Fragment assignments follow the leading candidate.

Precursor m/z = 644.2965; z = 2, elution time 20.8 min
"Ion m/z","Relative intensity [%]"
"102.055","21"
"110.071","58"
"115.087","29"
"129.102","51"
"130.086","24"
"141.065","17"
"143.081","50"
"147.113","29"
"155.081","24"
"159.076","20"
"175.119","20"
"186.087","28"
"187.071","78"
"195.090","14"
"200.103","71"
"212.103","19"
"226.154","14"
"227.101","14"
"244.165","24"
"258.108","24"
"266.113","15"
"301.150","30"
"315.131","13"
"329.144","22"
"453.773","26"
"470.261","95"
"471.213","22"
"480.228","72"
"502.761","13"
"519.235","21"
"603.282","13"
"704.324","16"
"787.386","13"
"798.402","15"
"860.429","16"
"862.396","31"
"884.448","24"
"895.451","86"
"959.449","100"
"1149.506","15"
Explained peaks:
959.449,y9
470.261,y4
895.451,y9-64
187.071,internal GE
480.228,y9(2+)
200.103,b3
129.102,y1-18
143.081,b2
862.396,y8
301.150,a4
147.113,y1
115.087,a2
258.108,internal AGE
130.086,y1-17
155.081,internal PG
329.144,b4
102.055,E immonium
159.076,internal GT
141.065,internal GT-18
704.324,y6
798.402,y8-64
227.101,internal EP
Sequence: AAGEPGTSM[Oxidation]PPEK
Confidence: 98%
Modified residues: oxidation on M9; Bonds covered: 7 of 12; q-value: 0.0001; From protein: E3 ubiquitin-protein ligase BRE1A (RNF20, Q5VTR2); Precursor neutral mass: 1286.578 Da

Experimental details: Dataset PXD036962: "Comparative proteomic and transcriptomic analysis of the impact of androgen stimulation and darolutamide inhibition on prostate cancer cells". Sample species: Homo sapiens. Sample conditions: strain: VCaP; material: prostate cancer cell line. Protein digestion was performed with trypsin. The spectra come from Q Exactive Plus, and fragmentation was by HCD.